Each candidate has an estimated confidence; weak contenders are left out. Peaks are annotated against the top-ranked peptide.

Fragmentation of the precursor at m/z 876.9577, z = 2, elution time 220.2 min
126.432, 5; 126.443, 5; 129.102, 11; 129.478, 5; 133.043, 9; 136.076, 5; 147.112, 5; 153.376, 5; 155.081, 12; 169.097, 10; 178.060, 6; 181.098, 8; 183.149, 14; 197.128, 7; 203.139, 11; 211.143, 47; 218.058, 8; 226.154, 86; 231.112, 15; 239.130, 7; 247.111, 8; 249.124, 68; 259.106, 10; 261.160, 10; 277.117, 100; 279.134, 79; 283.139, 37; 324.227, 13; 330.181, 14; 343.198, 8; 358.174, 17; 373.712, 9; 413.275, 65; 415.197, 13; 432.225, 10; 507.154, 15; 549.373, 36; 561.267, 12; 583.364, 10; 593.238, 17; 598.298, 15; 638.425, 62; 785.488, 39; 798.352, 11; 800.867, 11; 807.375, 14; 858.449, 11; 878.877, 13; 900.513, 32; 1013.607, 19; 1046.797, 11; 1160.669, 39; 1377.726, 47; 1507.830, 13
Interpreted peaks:
ion	m/z
y2	203.139
y4	413.275
y6	638.425
y7	785.488
y8	900.513
y9	1013.607
y10	1160.669
y12	1377.726
b2	277.117
b5	593.238
b2-H2O	259.106
b3-H2O	358.174
b4-H2O	415.197
a2	249.124
int(PL-CO)	183.149
int(PL)	211.143
int(GC[Carbamidomethyl])	218.058
int(PK)	226.154
int(FI)	261.160
int(PLI)	324.227
int(PKPLI)	549.373
Imm-C(cam)	133.043
Assignment: EFVGC[Carbamidomethyl]FIDFPKPLIA, probability 0.99
Modified residues: carbamidomethylation on C5
Elemental formula: C85H125N17O21S
Matched intensity: 65%
Species: Homo sapiens
Order taken from the database: E1-F2, G4-C5, P10-K11, P12-L13, I14-A15

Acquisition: The biological source of the sample is Homo sapiens. Recorded for this sample: strain: K562; treatment: none (nuclear proteome); extract: nuclear extract, FASP digest; method: label-free, SAX fractionation; fraction: SAX pH 5. Frag. method: HCD.